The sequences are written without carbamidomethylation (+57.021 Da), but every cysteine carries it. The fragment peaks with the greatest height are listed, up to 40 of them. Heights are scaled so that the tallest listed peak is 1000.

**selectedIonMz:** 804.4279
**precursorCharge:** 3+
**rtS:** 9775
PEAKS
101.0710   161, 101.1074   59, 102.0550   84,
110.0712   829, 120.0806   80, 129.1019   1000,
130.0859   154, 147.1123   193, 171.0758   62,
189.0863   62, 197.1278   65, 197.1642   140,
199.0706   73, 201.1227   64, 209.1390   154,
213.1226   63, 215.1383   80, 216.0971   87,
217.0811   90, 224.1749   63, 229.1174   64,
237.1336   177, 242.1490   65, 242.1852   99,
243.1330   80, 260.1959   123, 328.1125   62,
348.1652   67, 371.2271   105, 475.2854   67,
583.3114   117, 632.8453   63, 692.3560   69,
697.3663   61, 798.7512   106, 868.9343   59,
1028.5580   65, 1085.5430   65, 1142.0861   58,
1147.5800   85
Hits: {"KLESELQTVHVELDDVTSQLK": "99%"}
Modified residues: none | Chemical formula: C104H175N27O38 | Calculated monoisotopic mass: 2410.2591 Da | Error: +1.1 ppm | Matched intensity: 91% | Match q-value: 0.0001 | Protein: BMA-MYO-3 (Bma-myo-3, A0A1P6BIP7) | Neutral mass: 2410.262 Da
Fragment matches: immonium Q (101.0710); a1 (101.1074); immonium E (102.0550); immonium H (110.0712); y1-H2O (129.1019); y1-NH3 (130.0859); y1 (147.1123); TS-H2O internal (171.0758); TS internal (189.0863); ES-H2O internal (199.0706); TV internal (201.1227); VH-CO internal (209.1390); LE-CO internal (215.1383); SQ internal (216.0971); ES internal (217.0811); b2-H2O (224.1749); VE internal (229.1174); VH internal (237.1336); LQ internal (242.1490); b2 (242.1852); LE internal (243.1330); y2 (260.1959); b3 (371.2271); y4 (475.2854); b10++ (583.3114); b11++ (632.8453); y12++ (692.3560); b12++ (697.3663); prec-NH3+++ (798.7512); b15++ (868.9343); b9 (1028.5580); y19++ (1085.5430); y20++ (1142.0861); y10 (1147.5800)

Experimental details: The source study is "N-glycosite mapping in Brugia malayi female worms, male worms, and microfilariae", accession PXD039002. Derived from Brugia malayi. Conditions of this sample: material: whole worms; time: adult male; treatment: PNGase F deglycosylation in 18O water; extract: total tryptic peptides (no enrichment). Proteins were digested with trypsin. Spectra were acquired on Q Exactive.